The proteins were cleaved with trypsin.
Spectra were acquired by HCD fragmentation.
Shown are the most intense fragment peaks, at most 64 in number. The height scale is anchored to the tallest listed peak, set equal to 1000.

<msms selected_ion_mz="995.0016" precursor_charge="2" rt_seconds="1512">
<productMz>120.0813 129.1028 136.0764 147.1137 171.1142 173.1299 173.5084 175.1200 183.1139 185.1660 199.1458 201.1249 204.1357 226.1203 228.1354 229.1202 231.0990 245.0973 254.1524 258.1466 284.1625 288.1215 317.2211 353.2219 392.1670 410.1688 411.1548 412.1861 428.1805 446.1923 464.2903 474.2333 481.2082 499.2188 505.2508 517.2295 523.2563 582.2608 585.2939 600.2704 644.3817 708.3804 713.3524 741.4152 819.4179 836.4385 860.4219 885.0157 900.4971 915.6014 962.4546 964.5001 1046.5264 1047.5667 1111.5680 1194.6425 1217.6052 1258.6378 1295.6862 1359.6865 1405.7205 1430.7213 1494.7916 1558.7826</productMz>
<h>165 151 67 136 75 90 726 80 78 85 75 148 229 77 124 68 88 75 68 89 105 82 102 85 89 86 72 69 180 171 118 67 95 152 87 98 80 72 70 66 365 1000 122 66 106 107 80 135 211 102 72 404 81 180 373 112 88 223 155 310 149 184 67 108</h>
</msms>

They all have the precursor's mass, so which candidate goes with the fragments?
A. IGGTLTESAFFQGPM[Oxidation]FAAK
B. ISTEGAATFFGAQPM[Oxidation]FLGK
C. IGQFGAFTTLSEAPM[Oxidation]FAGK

Candidate B. The b and y ions that match come to 3 for A, 13 for B and 3 for C.

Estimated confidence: 98%
Ion assignments:
| m/z | ion |
|---|---|
| 147.1137 | y1 |
| 204.1357 | y2 |
| 317.2211 | y3 |
| 464.2903 | y4 |
| 708.3804 | y6 |
| 836.4385 | y7 |
| 964.5001 | y9 |
| 1111.5680 | y10 |
| 1258.6378 | y11 |
| 1359.6865 | y12 |
| 1430.7213 | y13 |
| 1558.7826 | y15 |
| 201.1249 | b2 |
| 129.1028 | y1-H2O |
| 644.3817 | y6-CH4SO |
| 819.4179 | y7-NH3 |
| 900.4971 | y9-CH4SO |
| 1047.5667 | y10-CH4SO |
| 1194.6425 | y11-CH4SO |
| 1295.6862 | y12-CH4SO |
| 1494.7916 | y15-CH4SO |
| 183.1139 | b2-H2O |
| 284.1625 | b3-H2O |
| 713.3524 | b8-H2O |
| 860.4219 | b9-H2O |
| 173.1299 | a2 |
| 171.1142 | internal-LG |
| 226.1203 | internal-QP |
| 231.0990 | internal-TE |
| 245.0973 | internal-PM[Oxidation] |
| 288.1215 | internal-TEG |
| 392.1670 | internal-PM[Oxidation]F |
| 505.2508 | internal-PM[Oxidation]FL |
| 120.0813 | immonium F |